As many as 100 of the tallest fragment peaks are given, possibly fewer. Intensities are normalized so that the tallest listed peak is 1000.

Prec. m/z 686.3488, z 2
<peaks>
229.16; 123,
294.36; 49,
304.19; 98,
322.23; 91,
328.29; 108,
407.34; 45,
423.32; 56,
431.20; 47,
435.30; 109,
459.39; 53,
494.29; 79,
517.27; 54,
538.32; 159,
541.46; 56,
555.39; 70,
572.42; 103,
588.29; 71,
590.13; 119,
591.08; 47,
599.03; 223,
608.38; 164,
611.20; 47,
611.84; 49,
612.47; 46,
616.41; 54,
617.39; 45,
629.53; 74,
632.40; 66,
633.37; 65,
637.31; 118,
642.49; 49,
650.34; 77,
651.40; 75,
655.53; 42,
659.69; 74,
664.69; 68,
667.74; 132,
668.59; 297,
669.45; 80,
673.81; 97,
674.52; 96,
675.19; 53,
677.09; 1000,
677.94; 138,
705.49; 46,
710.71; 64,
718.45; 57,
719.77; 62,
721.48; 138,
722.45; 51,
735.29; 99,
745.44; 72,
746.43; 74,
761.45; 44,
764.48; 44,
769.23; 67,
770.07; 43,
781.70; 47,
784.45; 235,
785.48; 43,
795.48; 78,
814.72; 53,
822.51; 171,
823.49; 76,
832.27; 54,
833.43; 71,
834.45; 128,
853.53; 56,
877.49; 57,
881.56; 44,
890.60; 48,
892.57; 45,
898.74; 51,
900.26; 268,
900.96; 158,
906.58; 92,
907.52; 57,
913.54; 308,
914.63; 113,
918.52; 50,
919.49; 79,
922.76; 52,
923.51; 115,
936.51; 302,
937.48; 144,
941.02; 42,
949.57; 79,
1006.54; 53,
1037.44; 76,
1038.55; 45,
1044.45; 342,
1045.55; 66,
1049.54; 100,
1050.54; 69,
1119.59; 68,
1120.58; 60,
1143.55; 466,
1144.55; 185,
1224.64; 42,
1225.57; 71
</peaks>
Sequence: VEVMEFVDYLK, probability 99%
Elemental formula: C64H98N12O19S | Theoretical neutral mass: 1370.6792 Da | Error: +2.8 ppm | Bonds covered: 8 of 10 | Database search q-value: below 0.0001 | Neutral mass: 1370.683 Da | Order not shown by the fragments: V1-E2, Y9-L10
Fragment annotation: 229.16 [b2] | 328.29 [b3] | 423.32 [y3] | 431.20 [a4] | 459.39 [b4] | 538.32 [y4] | 572.42 [y9^2+] | 588.29 [b5] | 637.31 [y5] | 677.09 [prec-18^2+] | 735.29 [b6] | 784.45 [y6] | 785.48 [y6 isotope] | 834.45 [b7] | 913.54 [y7] | 914.63 [y7 isotope] | 949.57 [b8] | 1044.45 [y8] | 1045.55 [y8 isotope] | 1143.55 [y9] | 1144.55 [y9 isotope] | 1225.57 [b10]

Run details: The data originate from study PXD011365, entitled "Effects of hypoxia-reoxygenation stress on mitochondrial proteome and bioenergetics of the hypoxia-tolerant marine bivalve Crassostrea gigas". organism=Magallana gigas. Sample conditions: material: gill mitochondria; extract: phosphoprotein-enriched mitochondrial proteins. Peptides were generated by digestion with trypsin. The fragment scans are low resolution (about ±0.5 m/z).